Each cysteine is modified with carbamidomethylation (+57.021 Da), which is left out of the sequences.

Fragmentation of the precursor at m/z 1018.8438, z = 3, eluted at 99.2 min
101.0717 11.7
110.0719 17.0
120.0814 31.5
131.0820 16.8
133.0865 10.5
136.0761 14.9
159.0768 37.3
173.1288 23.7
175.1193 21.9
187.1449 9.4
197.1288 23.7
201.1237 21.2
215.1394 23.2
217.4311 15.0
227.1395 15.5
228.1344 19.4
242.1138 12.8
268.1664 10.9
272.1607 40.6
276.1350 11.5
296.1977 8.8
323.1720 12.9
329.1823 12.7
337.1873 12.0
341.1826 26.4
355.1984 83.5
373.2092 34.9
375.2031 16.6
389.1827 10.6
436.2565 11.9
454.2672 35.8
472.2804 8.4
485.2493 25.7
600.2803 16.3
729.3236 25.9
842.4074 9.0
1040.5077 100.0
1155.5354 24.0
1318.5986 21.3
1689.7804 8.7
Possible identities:
  SALTVQFVTGTFIEK(gg)YDPTIEDFYR: confident, 99%
Mods: a diglycine remnant of ubiquitin on K15 | Monoisotopic mass: 3053.5022 Da | Intensity explained: 82% | Bond coverage: 13 of 24 | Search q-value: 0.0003 | Residues whose order the peaks leave open: S1-A2, Q6-I13, E14-K15, P18-T19, F23-Y24
Annotation: imm. Q 101.07 | imm. F 120.08 | a2 131.08 | imm. Y 136.08 | b2 159.08 | int. TV-CO 173.13 | y1 175.12 | int. LT-CO 187.14 | int. LT-H2O 197.13 | int. TV 201.12 | int. LT 215.14 | int. VQ 228.13 | b3 272.16 | int. QF 276.14 | int. TVQ 329.18 | b4-H2O 355.20 | b4 373.21 | int. VQF 375.20 | b5-H2O 454.27 | b5 472.28 | y3 485.25 | y4 600.28 | y5 729.32 | y6 842.41 | y8 1040.51 | y9 1155.54 | y10 1318.60 | y12 1689.78

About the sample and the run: The biological source of the sample is Homo sapiens. Lysis in SDC buffer, reduction/alkylation, trypsin/LysC digestion; basic reversed-phase fractionation into 96 fractions concatenated into pools; K-ε-GG antibody diGly enrichment; nanoLC (50 cm C18) on Q Exactive HF-X, DDA Top12 HCD for library. Protease: trypsin. Fragmentation technique: HCD.